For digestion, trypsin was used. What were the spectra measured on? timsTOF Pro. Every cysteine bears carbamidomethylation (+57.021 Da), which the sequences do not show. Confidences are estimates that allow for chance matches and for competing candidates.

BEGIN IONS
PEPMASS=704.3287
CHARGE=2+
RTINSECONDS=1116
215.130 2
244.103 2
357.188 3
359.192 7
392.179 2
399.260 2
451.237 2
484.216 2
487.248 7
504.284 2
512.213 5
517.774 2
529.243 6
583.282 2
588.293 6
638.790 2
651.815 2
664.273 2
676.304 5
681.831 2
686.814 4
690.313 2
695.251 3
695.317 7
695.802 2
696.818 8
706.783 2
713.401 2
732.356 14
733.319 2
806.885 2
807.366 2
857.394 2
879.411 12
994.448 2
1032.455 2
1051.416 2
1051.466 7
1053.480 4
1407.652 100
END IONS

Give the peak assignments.
mz,ion
244.103,b2
357.188,b3
359.192,y3
487.248,y5
529.243,b5
588.293,y6
676.304,b6
695.317,precursor-H2O^2
695.802,precursor-NH3^2
732.356,y8
733.319,b7
879.411,y9
994.448,y10
1051.466,y11
1407.652,precursor

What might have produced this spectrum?
WGIGDFGSTGAPDK [99%]